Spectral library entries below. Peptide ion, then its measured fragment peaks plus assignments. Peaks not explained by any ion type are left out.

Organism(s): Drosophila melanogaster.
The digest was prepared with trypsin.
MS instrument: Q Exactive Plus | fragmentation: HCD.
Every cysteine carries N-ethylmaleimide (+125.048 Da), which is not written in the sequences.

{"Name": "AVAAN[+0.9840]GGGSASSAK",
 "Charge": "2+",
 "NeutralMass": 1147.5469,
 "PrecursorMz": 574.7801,
 "data": [
  {"mz": 84.081, "int": 4, "annotation": "immonium K-NH3"},
  {"mz": 115.087, "int": 22, "annotation": "internal-AA-CO"},
  {"mz": 129.102, "int": 6, "annotation": "y1-H2O"},
  {"mz": 143.082, "int": 21, "annotation": "internal-AA"},
  {"mz": 143.118, "int": 89, "annotation": "a2"},
  {"mz": 171.113, "int": 100, "annotation": "b2"},
  {"mz": 242.150, "int": 85, "annotation": "b3"},
  {"mz": 285.193, "int": 8, "annotation": "a4"},
  {"mz": 305.183, "int": 4, "annotation": "y3"},
  {"mz": 313.187, "int": 14, "annotation": "b4"},
  {"mz": 418.691, "int": 20, "annotation": "y10 2+"},
  {"mz": 454.208, "int": 17, "annotation": "y11 2+"},
  {"mz": 463.251, "int": 8, "annotation": "y5"},
  {"mz": 480.721, "int": 5, "annotation": "y12-H2O 2+"},
  {"mz": 489.729, "int": 8, "annotation": "y12 2+"},
  {"mz": 550.286, "int": 5, "annotation": "y6"},
  {"mz": 607.306, "int": 10, "annotation": "y7"},
  {"mz": 664.326, "int": 20, "annotation": "y8"},
  {"mz": 721.345, "int": 20, "annotation": "y9"},
  {"mz": 836.374, "int": 100, "annotation": "y10"},
  {"mz": 907.413, "int": 33, "annotation": "y11"},
  {"mz": 960.440, "int": 8, "annotation": "y12-H2O"},
  {"mz": 978.449, "int": 55, "annotation": "y12"}
]}
Probability: 0.99